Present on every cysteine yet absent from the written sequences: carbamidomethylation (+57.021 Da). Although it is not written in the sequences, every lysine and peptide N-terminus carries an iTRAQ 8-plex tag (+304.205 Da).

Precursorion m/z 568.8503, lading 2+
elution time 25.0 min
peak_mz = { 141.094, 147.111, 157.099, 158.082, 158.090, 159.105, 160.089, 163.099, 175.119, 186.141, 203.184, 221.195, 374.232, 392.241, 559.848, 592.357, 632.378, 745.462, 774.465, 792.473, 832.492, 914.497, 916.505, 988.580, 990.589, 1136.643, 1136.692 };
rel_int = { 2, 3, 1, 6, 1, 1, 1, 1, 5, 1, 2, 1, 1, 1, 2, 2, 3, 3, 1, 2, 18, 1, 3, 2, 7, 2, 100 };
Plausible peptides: {"SISISVAR": 0.90}
Chemical formula: C42[13C]7H89N14[15N]O15
Calculated mass: 1135.6868 Da
Precursor mass error: -0.6 ppm
Explained intensity: 69%
Cleavages seen: 5 of 7
Taxon: Homo sapiens
Measured neutral mass: 1135.686 Da
Order not fixed by the main ion series: I4-S5, V6-A7
Peaks accounted for: 1136.692 = precursor | 175.119 = y1 | 745.462 = y7 | 632.378 = y6 | 559.848 = precursor-H2O++ | 792.473 = b5 | 592.357 = b3 | 392.241 = b1 | 774.465 = b5-H2O | 158.090 = y1-NH3

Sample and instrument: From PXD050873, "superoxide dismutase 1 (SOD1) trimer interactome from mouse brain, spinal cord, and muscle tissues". Source species: Mus musculus. The sample was digested using trypsin. The mass spectrometer used for acquisition was 5800 TOF/TOF.